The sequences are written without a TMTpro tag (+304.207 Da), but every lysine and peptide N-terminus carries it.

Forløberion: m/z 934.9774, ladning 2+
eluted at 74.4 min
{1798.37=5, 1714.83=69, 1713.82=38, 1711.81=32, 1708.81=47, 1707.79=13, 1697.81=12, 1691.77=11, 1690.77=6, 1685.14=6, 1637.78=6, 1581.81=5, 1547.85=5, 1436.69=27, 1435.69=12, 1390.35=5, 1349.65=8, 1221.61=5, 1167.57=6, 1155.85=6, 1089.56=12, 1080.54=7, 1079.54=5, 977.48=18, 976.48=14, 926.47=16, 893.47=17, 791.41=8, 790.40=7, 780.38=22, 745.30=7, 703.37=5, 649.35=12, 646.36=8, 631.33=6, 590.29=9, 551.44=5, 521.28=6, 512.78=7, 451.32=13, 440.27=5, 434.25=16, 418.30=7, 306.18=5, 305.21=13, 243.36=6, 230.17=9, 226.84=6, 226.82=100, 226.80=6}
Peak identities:
- 590.29: y6
- 703.37: y7
- 790.40: y8
- 976.48: y9
- 1089.56: y10
- 1435.69: y13
- 434.25: b1
- 521.28: b2
- 649.35: b3
- 780.38: b4
- 893.47: b5
- 1079.54: b6
- 631.33: b3-H2O
- 926.47: parent-NH3++
- 305.21: cleaved tag
Proposed sequence: ESQMIWSLGASAER
Confidence in the match: confident, 99%
Close rivals: none close
PTMs: only the fixed ones; Chemical formula: C74[13C]7H130N20[15N]2O26S; Theoretical neutral mass: 1867.9423 Da; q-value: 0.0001; Protein: Outer membrane protein beta-barrel domain-containing protein (Bd0101, Q6MRH9)

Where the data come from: The sample analysed here came from Bdellovibrio bacteriovorus HD100. Protease used: trypsin. Data were collected on Orbitrap Fusion Lumos.